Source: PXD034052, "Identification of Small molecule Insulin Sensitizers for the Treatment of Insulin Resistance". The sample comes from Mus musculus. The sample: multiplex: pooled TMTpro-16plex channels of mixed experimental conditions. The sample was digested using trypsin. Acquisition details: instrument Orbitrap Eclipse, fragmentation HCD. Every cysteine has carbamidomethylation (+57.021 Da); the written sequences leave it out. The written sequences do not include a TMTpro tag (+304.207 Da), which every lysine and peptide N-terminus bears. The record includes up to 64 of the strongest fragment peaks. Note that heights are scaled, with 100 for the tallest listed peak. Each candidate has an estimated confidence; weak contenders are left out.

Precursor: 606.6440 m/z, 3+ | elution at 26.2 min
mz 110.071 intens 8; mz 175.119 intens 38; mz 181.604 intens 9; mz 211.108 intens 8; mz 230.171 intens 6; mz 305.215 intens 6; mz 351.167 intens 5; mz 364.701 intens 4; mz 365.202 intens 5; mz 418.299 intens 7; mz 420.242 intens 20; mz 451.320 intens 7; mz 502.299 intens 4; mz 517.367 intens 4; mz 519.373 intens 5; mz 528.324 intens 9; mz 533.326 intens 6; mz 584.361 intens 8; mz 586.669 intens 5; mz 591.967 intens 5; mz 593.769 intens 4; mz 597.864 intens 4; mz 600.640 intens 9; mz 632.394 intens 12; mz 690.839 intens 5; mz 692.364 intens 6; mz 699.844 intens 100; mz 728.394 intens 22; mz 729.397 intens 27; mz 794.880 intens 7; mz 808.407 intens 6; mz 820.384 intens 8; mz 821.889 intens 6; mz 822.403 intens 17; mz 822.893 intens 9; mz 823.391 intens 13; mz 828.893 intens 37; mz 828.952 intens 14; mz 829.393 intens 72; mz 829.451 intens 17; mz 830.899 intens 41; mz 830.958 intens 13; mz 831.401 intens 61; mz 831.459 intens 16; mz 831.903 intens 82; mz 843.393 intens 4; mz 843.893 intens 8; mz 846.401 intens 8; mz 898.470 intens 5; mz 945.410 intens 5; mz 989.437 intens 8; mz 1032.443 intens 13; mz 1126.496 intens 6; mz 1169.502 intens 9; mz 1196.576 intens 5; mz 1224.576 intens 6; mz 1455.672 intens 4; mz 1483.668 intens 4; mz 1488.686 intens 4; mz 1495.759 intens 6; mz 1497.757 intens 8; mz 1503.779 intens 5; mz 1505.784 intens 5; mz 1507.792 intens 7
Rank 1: unidentified